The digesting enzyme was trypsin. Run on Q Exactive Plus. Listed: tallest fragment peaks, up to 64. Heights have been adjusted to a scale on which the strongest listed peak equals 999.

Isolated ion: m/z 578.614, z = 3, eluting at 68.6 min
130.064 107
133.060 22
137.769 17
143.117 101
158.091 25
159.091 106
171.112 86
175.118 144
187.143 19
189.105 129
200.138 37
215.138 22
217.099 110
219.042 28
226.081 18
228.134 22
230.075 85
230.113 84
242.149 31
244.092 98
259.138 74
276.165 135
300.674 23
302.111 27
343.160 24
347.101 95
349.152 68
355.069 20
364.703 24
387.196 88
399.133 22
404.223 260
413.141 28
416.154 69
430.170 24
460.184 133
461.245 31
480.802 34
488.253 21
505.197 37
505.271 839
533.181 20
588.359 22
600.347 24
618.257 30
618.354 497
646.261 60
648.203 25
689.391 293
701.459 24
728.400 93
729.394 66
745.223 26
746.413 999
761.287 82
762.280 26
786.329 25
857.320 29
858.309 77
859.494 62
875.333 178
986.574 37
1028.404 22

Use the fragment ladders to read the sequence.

The precursor ion (m/z 578.614, charge 3+) has a neutral mass of 1732.820 Da.

y series read C-terminus first; origin at water plus a proton (19.018):
y1 175.118: +156.100 = R
y2 276.165: +101.047 = T
y3 404.223: +128.058 = Q
y4 505.271: +101.048 = T
y5 618.354: +113.083 = L/I
y6 689.391: +71.037 = A
y7 746.413: +57.022 = G
y8 859.494: +113.081 = L/I
Subtracting the last y ion from MH+: 874.33 = a stretch that the mass alone does not identify

Start at 1.007 (a proton) and follow the b series from the N-terminus:
b2 217.099: +216.092 = a gap, perhaps C + L/I, or D + T, or E + S
b4 460.184: +243.085 = a gap, perhaps D + Q, or E + N, or G + W
b5 646.261: +186.077 = W
b6 761.287: +115.026 = D
b7 875.333: +114.046 = N

Partial sequence: <gap 216.092><gap 243.085>WDNLGALTQTR. Each L may be isoleucine.

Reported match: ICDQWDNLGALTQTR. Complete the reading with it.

IC weighs 216.093, for the gap of 216.092.
DQ weighs 243.086, for the gap of 243.085.
Calculated mass 1732.820 Da; observed 1732.820 Da.

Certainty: 99%
What each peak is:
175.118,y1+ +R
276.165,y2+ +T
404.223,y3+ +Q
505.271,y4+ +T
618.354,y5+ +L
689.391,y6+ +A
746.413,y7+ +G
859.494,y8+ +L
217.099,b2+ +IC
460.184,b4+ +DQ
646.261,b5+ +W
761.287,b6+ +D
875.333,b7+ +N
158.091,y1-NH3+
259.138,y2-NH3+
387.196,y3-NH3+
600.347,y5-H2O+
300.674,y5-H2O++
728.400,y7-H2O+
364.703,y7-H2O++
857.320,b7-H2O+
858.309,b7-NH3+
1028.404,b9-NH3+
189.105,a2+
143.117,int. LG-CO
171.112,int. LG
187.143,int. LT-CO
200.138,int. NL-CO
215.138,int. LT
219.042,int. CD
228.134,int. NL
230.075,int. DN
230.113,int. TQ
242.149,int. LGA
244.092,int. DQ
302.111,int. WD
343.160,int. DNL
347.101,int. CDQ
416.154,int. WDN
430.170,int. DQW
533.181,int. CDQW
159.091,W immonium